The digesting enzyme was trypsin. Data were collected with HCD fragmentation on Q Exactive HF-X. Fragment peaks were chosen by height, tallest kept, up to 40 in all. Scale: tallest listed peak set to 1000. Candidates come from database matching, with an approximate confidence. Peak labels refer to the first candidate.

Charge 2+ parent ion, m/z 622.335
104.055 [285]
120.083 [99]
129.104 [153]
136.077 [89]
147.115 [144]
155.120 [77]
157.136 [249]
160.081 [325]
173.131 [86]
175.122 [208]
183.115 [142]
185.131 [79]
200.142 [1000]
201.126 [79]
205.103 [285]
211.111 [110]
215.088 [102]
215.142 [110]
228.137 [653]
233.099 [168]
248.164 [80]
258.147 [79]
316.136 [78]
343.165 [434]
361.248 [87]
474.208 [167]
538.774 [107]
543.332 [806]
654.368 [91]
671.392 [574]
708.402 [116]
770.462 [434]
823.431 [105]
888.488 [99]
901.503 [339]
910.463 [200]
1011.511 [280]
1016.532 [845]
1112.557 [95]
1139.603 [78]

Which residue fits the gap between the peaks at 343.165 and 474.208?
The spacing of 131.043 matches methionine (M), whose residue mass is 131.040.

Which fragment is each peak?
M immonium (104.06) | internal-AI-CO (157.14) | y1 (175.12) | internal-AI (185.13) | a2 (200.14) | b2-NH3 (211.11) | b2 (228.14) | b3 (343.17) | b4 (474.21) | y5 (543.33) | y6-NH3 (654.37) | y6 (671.39) | y7 (770.46) | y8 (901.50) | y9 (1016.53)

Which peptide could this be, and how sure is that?
NLDMVQPSAIR
Confidence in the match: secure, 99%